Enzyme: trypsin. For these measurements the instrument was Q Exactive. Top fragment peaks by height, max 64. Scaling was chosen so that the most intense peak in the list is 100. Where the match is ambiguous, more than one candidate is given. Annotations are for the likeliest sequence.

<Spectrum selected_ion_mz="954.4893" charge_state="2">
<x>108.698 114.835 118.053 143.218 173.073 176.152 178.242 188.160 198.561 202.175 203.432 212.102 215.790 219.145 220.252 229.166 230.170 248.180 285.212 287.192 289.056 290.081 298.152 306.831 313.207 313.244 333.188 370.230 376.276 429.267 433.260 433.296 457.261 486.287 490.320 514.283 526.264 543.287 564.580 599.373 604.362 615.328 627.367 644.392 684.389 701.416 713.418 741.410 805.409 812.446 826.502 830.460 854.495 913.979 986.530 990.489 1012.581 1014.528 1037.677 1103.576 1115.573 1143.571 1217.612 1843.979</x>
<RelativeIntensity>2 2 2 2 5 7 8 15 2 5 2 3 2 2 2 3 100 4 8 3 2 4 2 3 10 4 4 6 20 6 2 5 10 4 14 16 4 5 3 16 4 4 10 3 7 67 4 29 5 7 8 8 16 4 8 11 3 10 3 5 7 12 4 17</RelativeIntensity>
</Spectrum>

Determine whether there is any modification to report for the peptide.
Yes (a TMT 6/10/11-plex tag on the N-terminus, oxidation on M1, carbamidomethylation on C8 and a TMT 6/10/11-plex tag on K13).

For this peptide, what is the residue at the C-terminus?
Lysine, symbol K.

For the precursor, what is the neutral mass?
Multiplying (m/z − 1.00728) by 2 gives a neutral mass of 1906.964 Da.

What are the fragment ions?
- y1, 376.276
- y2, 490.320
- y3, 604.362
- y4, 701.416
- y5, 830.460
- y6, 990.489
- y7, 1103.576
- y8, 1217.612
- b6, 805.409
- y4-NH3, 684.389
- y5-H2O, 812.446
- y7-H2O++, 543.287
- b2-CH4SO, 370.230
- b3-CH4SO, 457.261
- b4-CH4SO, 514.283
- b5-CH4SO, 627.367
- b6-CH4SO, 741.410
- b7-CH4SO, 854.495
- b8-CH4SO, 1014.528
- b9-CH4SO, 1143.571
- cleaved tag, 230.170

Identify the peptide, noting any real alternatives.
[TMT6plex]-M[Oxidation]GSGLNLC[Carbamidomethyl]EPNNK[TMT6plex]
Certainty: 99%

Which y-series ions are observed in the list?
y1, y2, y3, y4, y5, y6, y7 and y8.

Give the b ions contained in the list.
b6.

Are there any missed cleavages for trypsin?
No.